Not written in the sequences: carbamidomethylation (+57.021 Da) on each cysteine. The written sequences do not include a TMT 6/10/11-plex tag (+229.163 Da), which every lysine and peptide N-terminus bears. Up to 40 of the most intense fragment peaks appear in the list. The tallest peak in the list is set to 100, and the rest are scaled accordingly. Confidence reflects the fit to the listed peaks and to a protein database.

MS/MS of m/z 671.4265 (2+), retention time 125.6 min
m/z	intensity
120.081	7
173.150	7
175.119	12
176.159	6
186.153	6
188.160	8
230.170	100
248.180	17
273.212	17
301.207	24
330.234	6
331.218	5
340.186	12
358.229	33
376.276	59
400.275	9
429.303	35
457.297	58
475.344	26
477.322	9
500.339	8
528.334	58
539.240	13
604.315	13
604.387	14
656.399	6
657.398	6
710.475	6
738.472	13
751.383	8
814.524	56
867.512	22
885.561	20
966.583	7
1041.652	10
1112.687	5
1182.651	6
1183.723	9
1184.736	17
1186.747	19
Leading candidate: AGVAPLQ(+0.98)VK
Estimated confidence: very high, 99%
Chemical formula: C56[13C]8H110N12[15N]2O16 | Precursor mass error: -3.6 ppm | Backbone bonds with an ion: 7 of 8 | Taxon: Homo sapiens | Observed mass: 1340.838 Da | Residues the ladder does not order: P5-L6
Peak annotations:
ion	m/z
y1+	376.28
y2+	475.34
y3+	604.39
y5+	814.52
y6+	885.56
y8+	1041.65
b1+	301.21
b2+	358.23
b3+	457.30
b4+	528.33
b6+	738.47
b7+	867.51
b8+	966.58
a1+	273.21
a2+	330.23
a3+	429.30
a4+	500.34
a6+	710.48
internal-PLQ(+0.98)	340.19
intact tag	230.17

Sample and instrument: The sample material stems from Homo sapiens. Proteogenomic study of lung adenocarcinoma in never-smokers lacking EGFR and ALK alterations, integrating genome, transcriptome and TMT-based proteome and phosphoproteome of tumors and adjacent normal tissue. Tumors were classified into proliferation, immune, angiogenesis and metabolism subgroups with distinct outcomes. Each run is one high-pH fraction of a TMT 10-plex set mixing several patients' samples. Sample conditions: material: lung tissue; clinical group: never-smoker lung adenocarcinoma without EGFR or ALK alteration; extract: tryptic peptides, high-pH reversed-phase fraction, global proteome; fraction: 3. Proteins were subjected to digestion with trypsin. The instrument in this experiment was Q Exactive; ions were fragmented by HCD.